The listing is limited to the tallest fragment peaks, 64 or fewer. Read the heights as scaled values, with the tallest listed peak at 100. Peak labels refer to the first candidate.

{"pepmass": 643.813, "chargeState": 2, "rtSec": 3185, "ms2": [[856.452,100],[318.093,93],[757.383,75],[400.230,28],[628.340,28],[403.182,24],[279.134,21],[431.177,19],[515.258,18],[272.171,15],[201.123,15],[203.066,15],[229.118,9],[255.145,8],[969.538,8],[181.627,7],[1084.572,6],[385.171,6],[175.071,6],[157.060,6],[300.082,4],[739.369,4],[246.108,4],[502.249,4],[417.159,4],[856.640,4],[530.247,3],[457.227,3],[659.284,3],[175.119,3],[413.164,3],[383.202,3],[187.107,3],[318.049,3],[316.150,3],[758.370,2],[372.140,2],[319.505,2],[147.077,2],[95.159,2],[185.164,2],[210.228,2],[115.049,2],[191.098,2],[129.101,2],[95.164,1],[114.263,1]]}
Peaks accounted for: y1 +R 175.119, y2 +P 272.171, y3 +Q 400.230, y4 +D 515.258, y5 +I 628.340, y6 +E 757.383, y7 +V 856.452, y8 +I 969.538, y9 +D 1084.572, b2 +SD 203.066, b3 +D 318.093, b4 +I 431.177, b5 +V 530.247, b6 +E 659.284, y2-NH3 255.145, y3-NH3 383.202, y6-H2O 739.369, b3-H2O 300.082, b4-H2O 413.164, a2 175.071, a4 403.182, a5 502.249, int DI-CO 201.123, int DI 229.118, int DIVE 457.227
Interpretation: SDDIVEIDQPR
Posterior probability: 99%
Also possible: nothing close
Formula: C53H87N15O22 | Calculated monoisotopic mass: 1285.6150 Da | Intensity explained: 86% | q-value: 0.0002 | Measured neutral mass: 1285.611 Da | Specificity: one end was not made by the enzyme

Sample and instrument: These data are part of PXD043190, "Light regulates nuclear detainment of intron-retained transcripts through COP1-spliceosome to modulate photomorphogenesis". This one is from Arabidopsis thaliana. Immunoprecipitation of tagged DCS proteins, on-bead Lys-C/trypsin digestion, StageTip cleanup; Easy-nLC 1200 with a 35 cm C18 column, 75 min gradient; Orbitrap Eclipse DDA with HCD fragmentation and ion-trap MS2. Recorded for this sample: genotype: DCS2 overexpression (YFP tag); treatment: immunoprecipitation bait DCS2 (YFP tag). Digested with trypsin. How were the ions fragmented? By HCD.